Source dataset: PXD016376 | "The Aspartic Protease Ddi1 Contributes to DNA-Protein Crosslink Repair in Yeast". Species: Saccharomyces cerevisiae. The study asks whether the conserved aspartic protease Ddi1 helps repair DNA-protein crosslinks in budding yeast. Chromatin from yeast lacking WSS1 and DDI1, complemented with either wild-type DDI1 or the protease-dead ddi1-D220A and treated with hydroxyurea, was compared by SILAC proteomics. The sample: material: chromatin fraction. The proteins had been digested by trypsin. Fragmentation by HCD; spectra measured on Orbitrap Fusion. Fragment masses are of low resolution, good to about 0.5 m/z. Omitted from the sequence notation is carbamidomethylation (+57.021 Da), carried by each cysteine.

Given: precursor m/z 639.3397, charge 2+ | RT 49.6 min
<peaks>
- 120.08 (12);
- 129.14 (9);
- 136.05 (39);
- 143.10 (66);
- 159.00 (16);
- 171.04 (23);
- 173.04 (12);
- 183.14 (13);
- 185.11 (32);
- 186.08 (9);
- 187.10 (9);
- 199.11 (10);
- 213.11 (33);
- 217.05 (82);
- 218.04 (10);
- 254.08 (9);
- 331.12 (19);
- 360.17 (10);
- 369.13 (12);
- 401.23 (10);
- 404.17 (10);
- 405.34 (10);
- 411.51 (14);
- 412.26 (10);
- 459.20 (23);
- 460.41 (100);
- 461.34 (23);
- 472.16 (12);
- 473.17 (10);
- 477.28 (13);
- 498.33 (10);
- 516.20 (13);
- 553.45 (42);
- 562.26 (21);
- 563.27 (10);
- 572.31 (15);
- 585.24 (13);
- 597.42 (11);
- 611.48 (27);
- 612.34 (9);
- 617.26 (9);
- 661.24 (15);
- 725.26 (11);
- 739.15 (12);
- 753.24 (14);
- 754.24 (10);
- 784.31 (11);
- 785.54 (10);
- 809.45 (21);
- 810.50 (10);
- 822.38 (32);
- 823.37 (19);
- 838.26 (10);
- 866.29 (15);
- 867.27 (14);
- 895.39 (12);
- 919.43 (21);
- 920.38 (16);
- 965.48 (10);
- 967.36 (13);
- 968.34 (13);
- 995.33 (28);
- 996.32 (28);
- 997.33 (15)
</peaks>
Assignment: VLYTIATGQNPT
Estimated confidence: almost certain
Chemical formula: C57H92N14O19
Theoretical neutral mass: 1276.6663 Da
Precursor error: -1.1 ppm
Matched intensity: 27%
Cleavages seen: 7 of 11
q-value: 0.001
Species: Saccharomyces cerevisiae
Precursor neutral mass: 1276.665 Da
Peaks accounted for: 120.08: y1, 136.05: Imm-Y, 185.11: a2, 213.11: b2, 217.05: y2, 331.12: y3, 459.20: y4 or b4-H2O, 477.28: b4, 516.20: y5, 562.26: a5, 572.31: b5-H2O, 617.26: y6, 784.31: y8-NH3